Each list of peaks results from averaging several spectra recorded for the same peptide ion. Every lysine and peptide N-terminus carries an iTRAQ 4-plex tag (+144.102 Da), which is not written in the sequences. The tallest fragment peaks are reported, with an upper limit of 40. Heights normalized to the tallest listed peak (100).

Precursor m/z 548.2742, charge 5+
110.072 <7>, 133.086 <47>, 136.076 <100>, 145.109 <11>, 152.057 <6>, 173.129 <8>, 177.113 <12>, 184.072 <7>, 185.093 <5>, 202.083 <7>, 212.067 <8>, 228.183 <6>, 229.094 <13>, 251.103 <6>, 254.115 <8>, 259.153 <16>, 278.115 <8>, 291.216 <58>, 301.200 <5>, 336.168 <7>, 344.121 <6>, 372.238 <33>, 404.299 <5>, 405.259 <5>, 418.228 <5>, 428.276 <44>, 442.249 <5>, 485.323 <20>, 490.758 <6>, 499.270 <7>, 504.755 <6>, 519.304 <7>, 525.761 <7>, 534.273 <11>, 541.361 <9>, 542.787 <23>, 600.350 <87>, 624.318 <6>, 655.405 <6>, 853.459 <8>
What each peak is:
291.22,y1
428.28,y2
541.36,y3
655.41,y4
442.25,y6++
499.27,y7++
542.79,y8++
624.32,y9++
259.15,b1
372.24,b2
485.32,b3
600.35,b4
490.76,y7-NH3++
534.27,y8-NH3++
853.46,b7-H2O
184.07,int. SN-H2O
185.09,int. PS
202.08,int. SN
229.09,int. NN
251.10,int. YS
278.12,int. YN
344.12,int. NND
110.07,imm H
136.08,imm Y
145.11,intact tag
Candidates, best first:
  NLLDPSSLYNNDYSNNNNIHK (very high)
Modified residues: only the fixed ones; Chemical formula: C112[13C]6H181N33[15N]2O40; Calculated mass: 2736.3347 Da; Residues whose order the peaks leave open: P5-D12

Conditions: Material from Plasmodium falciparum was analysed. Fragmentation was done with HCD.